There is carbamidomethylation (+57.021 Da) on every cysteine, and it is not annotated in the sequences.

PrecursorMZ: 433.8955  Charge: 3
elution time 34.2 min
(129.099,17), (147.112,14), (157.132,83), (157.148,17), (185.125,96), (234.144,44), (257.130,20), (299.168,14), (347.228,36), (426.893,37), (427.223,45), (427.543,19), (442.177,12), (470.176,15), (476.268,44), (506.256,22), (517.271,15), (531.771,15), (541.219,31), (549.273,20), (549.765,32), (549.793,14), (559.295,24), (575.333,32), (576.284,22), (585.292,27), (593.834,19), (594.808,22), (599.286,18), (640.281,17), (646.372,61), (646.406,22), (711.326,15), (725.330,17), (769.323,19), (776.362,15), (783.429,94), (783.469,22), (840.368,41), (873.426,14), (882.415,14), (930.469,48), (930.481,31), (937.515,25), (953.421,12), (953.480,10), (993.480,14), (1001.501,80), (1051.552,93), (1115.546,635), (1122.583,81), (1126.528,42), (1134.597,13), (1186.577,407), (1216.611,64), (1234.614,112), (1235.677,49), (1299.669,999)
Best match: LANAM[+15.9949]HAVELSK 99%
Formula: C55H94N16O18S
Calculated monoisotopic mass: 1298.6653 Da
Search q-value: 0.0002
From protein: Retinol dehydrogenase 12 (D915_004361, A0A2H1CF89)
Protein's organism: Fasciola hepatica
Observed mass: 1298.665 Da
Order taken from the database: none
Marked peaks:
  147.11 y1
  157.13 a2
  185.13 b2
  234.14 y2
  299.17 b3
  347.23 y3
  470.18 int(NAM[+15.9949]H)
  476.27 y4
  549.27 y10-H2O++
  549.77 y10-NH3++
  575.33 y5
  646.37 y6
  725.33 b7
  783.43 y7
  930.47 y8
  1001.50 y9
  1115.55 y10
  1122.58 y11-CH4SO
  1186.58 y11
  1299.67 precursor

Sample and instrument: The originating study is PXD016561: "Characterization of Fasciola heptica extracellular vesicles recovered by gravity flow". The sample derives from Fasciola hepatica. The study characterises the protein cargo of extracellular vesicles released in vitro by adult Fasciola hepatica and isolated by a gravity flow dialysis method, comparing it with vesicles from differential centrifugation, and tests their immunomodulatory effects on murine dendritic cells. The deposited data are a shotgun proteomics identification of the gravity-flow vesicles. Experimental condition: material: extracellular vesicles from excretory-secretory products; time: adult stage, 5 h culture; extract: gravity flow dialysis isolation. Digestion was done with trypsin.